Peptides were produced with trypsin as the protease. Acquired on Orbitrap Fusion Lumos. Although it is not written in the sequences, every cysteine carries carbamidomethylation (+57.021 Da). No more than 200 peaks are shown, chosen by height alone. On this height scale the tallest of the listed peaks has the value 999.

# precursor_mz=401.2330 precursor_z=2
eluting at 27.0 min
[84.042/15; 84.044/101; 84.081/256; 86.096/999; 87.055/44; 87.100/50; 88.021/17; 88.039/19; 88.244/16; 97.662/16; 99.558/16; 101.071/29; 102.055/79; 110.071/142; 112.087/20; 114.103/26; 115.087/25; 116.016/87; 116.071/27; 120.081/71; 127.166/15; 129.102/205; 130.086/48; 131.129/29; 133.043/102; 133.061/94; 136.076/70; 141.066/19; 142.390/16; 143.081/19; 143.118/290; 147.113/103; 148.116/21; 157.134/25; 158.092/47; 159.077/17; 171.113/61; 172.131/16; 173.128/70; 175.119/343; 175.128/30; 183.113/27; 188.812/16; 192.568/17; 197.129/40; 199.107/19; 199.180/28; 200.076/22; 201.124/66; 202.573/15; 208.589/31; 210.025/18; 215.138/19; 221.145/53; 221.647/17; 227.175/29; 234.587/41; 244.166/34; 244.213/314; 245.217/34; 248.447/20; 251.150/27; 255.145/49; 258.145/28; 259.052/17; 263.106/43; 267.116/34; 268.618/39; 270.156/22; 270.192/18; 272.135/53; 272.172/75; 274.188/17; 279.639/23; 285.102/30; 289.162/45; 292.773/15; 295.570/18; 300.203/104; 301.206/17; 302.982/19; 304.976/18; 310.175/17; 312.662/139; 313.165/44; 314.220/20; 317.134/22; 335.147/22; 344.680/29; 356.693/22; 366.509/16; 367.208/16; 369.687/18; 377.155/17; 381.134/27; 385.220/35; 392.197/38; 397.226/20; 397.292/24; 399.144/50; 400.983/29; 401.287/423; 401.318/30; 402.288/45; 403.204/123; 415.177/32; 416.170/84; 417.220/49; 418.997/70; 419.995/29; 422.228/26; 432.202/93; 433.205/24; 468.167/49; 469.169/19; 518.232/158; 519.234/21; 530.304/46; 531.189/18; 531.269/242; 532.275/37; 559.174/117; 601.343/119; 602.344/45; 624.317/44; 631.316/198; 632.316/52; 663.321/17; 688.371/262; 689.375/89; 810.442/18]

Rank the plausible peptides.
ISALQNR
Assignment confidence: firm

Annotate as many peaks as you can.
84.044 immonium Q-NH3, 86.096 immonium L/I, 87.055 immonium N, 87.100 immonium L/I isotope, 101.071 immonium Q, 112.087 immonium R-NH3, 158.092 y1-NH3, 173.128 a2, 175.119 y1, 183.113 b2-H2O, 201.124 b2, 244.166 a3, 272.135 y2-NH3, 289.162 y2, 417.220 y3, 530.304 y4, 601.343 y5, 602.344 y5 isotope, 688.371 y6, 689.375 y6 isotope
Another precursor seems to contribute: HM[Oxidation]NCIVCPR/3 at m/z 401.51, with 272.172 y2, 285.102 b2, 399.144 b3, 432.202 y3, 531.269 y4, 559.174 b4